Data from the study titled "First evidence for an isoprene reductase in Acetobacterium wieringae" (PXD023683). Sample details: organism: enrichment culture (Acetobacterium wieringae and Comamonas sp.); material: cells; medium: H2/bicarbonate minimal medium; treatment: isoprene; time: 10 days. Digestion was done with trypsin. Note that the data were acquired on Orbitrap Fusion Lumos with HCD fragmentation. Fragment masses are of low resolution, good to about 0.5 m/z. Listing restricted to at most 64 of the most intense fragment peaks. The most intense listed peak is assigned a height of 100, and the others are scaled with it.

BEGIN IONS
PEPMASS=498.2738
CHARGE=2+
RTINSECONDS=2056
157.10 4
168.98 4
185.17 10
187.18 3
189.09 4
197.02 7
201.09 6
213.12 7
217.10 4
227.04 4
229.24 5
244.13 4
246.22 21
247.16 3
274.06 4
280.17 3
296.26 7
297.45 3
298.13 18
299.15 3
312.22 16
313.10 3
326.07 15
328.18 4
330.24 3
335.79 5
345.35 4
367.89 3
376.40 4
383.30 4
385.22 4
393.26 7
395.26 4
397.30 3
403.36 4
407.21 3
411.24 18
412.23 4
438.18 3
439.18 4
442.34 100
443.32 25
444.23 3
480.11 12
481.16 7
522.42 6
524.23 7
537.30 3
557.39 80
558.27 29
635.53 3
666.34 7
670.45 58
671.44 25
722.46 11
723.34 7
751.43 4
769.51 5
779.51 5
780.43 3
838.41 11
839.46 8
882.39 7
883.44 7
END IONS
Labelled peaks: 246.22 y2 +VK, 345.35 y3 +V, 442.34 y4 +P, 557.39 y5 +D, 670.45 y6 +I, 769.51 y7 +V, 227.04 b2 +[Gln->pyro-Glu]-QD, 326.07 b3 +V, 439.18 b4 +I, 229.24 y2-NH3, 751.43 y7-H2O, 537.30 b5-NH3, 298.13 a3, 411.24 a4, 722.46 a7, 443.32 y4 13C, 558.27 y5 13C, 671.44 y6 13C
Candidates:
#1 [Gln->pyro-Glu]-QDVIDPVVK (99%)
Theoretical neutral mass: 994.5335 Da | Precursor mass error: -0.5 ppm | Matched intensity: 64% | Bond coverage: 6 of 8 | Residues the ladder does not order: Q1-D2, V8-K9